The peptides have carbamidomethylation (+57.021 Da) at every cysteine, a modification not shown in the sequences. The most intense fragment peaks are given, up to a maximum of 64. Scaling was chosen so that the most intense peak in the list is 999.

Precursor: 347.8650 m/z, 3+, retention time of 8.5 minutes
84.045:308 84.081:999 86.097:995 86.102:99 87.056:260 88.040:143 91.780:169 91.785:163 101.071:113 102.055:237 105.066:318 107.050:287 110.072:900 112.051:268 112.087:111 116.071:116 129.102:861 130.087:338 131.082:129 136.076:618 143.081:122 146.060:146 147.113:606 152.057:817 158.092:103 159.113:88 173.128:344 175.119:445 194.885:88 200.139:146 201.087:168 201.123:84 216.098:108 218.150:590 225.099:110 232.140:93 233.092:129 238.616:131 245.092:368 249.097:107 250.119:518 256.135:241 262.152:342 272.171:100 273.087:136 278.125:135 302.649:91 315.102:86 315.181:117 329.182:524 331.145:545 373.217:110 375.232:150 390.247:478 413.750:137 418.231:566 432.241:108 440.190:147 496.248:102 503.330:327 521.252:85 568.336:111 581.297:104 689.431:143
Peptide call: SQHSVLSRK, probability 99%
Mods: none
Chemical formula: C43H76N16O14
Calculated mass: 1040.5727 Da
Precursor mass error: +0.5 ppm
Backbone bonds with an ion: 6 of 8
From protein: Syntaxin-3 (Stx3, Q64704)
Species: Mus musculus
Order not shown by the fragments: S1-Q2, S7-R8
Peak identities: 84.045 -> immonium Q-NH3, 84.081 -> immonium K-NH3, 86.097 -> immonium L/I, 101.071 -> immonium Q, 110.072 -> immonium H, 112.087 -> immonium R-NH3, 129.102 -> y1-H2O, 130.087 -> y1-NH3, 147.113 -> y1, 216.098 -> b2, 373.217 -> y3-NH3, 390.247 -> y3, 413.750 -> y7++, 440.190 -> b4, 503.330 -> y4, 521.252 -> b5-H2O, 689.431 -> y6

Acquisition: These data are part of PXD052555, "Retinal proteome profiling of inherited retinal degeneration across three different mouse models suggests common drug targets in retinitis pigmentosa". The analysed material came from Mus musculus. Frozen retinas ground in liquid nitrogen, lysed in SDC buffer, reduced with TCEP, alkylated with chloroacetamide, digested with Lys-C and trypsin, desalted on C18; label-free DDA LC-MS/MS on Q Exactive, MaxQuant/MaxLFQ quantification. Sample conditions: material: retina; genotype: wild type; health: healthy; time: postnatal day 38; setting: dark rearing to postnatal day 28, then cyclic light rearing for 9 days; sex: male. The peptides result from digestion with trypsin. Note that the data were acquired on Q Exactive with HCD fragmentation.